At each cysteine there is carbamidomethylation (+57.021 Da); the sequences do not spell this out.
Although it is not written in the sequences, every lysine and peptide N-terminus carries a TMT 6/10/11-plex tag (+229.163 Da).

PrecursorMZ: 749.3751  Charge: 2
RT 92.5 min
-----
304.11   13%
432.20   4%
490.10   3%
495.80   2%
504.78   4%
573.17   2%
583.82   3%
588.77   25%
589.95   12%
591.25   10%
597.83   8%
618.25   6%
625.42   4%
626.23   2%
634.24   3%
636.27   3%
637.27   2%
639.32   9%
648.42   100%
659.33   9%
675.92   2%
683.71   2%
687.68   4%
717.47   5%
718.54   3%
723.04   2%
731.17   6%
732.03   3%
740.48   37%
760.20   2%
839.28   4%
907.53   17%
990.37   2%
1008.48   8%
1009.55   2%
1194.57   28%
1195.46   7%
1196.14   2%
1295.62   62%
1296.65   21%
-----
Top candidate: DASGVTFTWTPS
How sure: firm
PTMs: only the fixed ones; Mass error: +0.4 ppm; Explained intensity: 51%; Bond coverage: 5 of 11; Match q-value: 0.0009; Protein: Immunoglobulin heavy constant alpha 1 (IGHA1, P01876); Organism: Homo sapiens; Observed mass: 1496.736 Da; Residues whose order the peaks leave open: D1-V5, T6-F7, P11-S12
Interpreted peaks:
-----
304.11   13% "y3"
432.20   4% "unknown"
490.10   3% "y4"
495.80   2% "unknown"
504.78   4% "unknown"
573.17   2% "y5-H2O"
583.82   3% "unknown"
588.77   25% "unknown"
589.95   12% "unknown"
591.25   10% "y5"
597.83   8% "unknown"
618.25   6% "unknown"
625.42   4% "unknown"
626.23   2% "unknown"
634.24   3% "unknown"
636.27   3% "unknown"
637.27   2% "unknown"
639.32   9% "unknown"
648.42   100% "unknown"
659.33   9% "b5"
675.92   2% "unknown"
683.71   2% "unknown"
687.68   4% "unknown"
717.47   5% "unknown"
718.54   3% "unknown"
723.04   2% "unknown"
731.17   6% "unknown"
732.03   3% "unknown"
740.48   37% "precursor-H2O²⁺"
760.20   2% "unknown"
839.28   4% "y7"
907.53   17% "b7"
990.37   2% "b8-H2O"
1008.48   8% "b8"
1009.55   2% "b8 iso1"
1194.57   28% "b9"
1195.46   7% "b9 iso1"
1196.14   2% "unknown"
1295.62   62% "b10"
1296.65   21% "b10 iso1"
-----

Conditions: The biological source of the sample is Homo sapiens. The sample: material: bronchoalveolar lavage fluid supernatant; mixed groups: active TB pretreatment and end of treatment in one TMT set; extract: albumin and IgG depleted, C18 StageTip fractionated peptides; fraction: fraction 4. Peptides were produced with trypsin as the protease. Recorded with CID fragmentation (instrument: Orbitrap Fusion Lumos). The fragment scans are low resolution (about ±0.5 m/z).